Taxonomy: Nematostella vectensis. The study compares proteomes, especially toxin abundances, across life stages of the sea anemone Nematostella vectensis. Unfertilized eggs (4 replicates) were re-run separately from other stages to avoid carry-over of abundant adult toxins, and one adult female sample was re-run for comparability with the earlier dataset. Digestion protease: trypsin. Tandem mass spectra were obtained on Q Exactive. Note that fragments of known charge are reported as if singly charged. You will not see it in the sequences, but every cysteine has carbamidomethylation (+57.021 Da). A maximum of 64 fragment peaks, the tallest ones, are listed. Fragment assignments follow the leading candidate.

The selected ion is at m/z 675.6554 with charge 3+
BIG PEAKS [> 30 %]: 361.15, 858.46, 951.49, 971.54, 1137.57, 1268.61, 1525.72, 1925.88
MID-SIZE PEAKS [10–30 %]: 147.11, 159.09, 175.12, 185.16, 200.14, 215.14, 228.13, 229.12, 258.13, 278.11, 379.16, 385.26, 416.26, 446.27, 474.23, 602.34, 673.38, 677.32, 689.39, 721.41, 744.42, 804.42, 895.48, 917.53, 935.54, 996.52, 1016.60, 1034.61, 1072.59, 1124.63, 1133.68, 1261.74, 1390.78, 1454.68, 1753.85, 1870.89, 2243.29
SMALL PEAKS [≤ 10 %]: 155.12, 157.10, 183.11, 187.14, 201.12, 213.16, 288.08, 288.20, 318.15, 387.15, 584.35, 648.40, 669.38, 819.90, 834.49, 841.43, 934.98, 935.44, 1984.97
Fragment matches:
y1 +R	175.12
y2 +L	288.20
y4 +GT	446.27
y6 +KD	689.39
y7 +D	804.42
y8 +F	951.49
y9 +W	1137.57
y10 +M	1268.61
y11 +W	1454.68
y12 +A	1525.72
y13^2 +I	819.90
y14 +D	1753.85
y16 +GD	1925.88
b2 +VG	157.10
b4 +DD	387.15
internal GDD	288.08
imm. W	159.09
Sequence: VGDDIAWMWFDKDGTLR
Certainty: very strong
Calculated monoisotopic mass: 2023.9462 Da
Cleavages seen: 14 of 16
Protein's organism: Nematostella vectensis
Precursor neutral mass: 2023.944 Da
Termini: one end was not made by the enzyme
Order taken from the database: K12-D13, G14-T15